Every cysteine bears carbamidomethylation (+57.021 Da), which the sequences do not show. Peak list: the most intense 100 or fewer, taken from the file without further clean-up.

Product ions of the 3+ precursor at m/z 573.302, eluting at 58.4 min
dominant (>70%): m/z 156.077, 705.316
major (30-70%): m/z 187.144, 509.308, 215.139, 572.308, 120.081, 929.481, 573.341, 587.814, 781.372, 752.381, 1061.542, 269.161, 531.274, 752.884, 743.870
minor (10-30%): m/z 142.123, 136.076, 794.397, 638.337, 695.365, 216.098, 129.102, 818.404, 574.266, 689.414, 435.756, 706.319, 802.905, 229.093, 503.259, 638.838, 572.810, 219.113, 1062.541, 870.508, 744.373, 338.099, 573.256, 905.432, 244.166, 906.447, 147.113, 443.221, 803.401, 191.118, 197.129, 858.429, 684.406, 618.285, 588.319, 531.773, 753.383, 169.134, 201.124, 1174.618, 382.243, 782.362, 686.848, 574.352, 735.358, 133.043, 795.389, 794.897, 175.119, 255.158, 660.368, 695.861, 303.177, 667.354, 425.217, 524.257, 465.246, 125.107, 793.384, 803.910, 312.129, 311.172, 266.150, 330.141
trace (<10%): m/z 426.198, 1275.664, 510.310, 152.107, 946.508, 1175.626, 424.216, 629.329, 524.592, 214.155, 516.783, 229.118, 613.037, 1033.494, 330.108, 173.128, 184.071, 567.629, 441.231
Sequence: LTNNTLDQEGHIILH [almost certain]
PTMs: none
Elemental formula: C74H120N22O25
Calculated monoisotopic mass: 1716.8795 Da
Explained intensity: 50%
Bonds covered: 11 of 14
Source protein: MAX gene-associated protein (MGA, Q8IWI9)
Location: 181-195
Species: Homo sapiens
Measured neutral mass: 1716.884 Da
Residues whose order the peaks leave open: Q8-E9, G10-I12
Peak assignments: 156.077 y1+; 187.144 a2+; 215.139 b2+; 929.481 y8-NH3+; 587.814 y10++; 752.381 y13++; 1061.542 y9+; 269.161 y2+; 531.274 y9++; 752.884 y13++ iso1; 743.870 y13-NH3++; 794.397 y14-NH3++; 638.337 y11++; 695.365 y12++; 216.098 internal TN; 689.414 y6+; 802.905 y14++; 229.093 internal NN; 638.838 y11++ iso1; 1062.541 y9+ iso1; 744.373 y13-NH3++ iso1; 443.221 b4+; 803.401 y14++ iso1; 197.129 b2-H2O+; 588.319 y10++ iso1; 531.773 y9++ iso1; 753.383 y13++ iso2; 201.124 internal LD-CO; 1174.618 y10+; 382.243 y3+; 686.848 y12-NH3++; 794.897 y14-NH3++ iso1; 695.861 y12++ iso1; 425.217 b4-H2O+; 465.246 y8-NH3++; 312.129 internal TNN-H2O; 311.172 b3-H2O+; 330.141 internal TNN; 426.198 b4-NH3+; 1275.664 y11+; 946.508 y8+; 1175.626 y10+ iso1; 629.329 y11-H2O++; 229.118 internal LD; 567.629 precursor-NH3+++

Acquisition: The sample originates from Homo sapiens. Recorded for this sample: strain: U2OS; treatment: untreated; time: 0 h; extract: His10-SUMO-2 conjugate purification (denaturing). Fragmentation technique: HCD.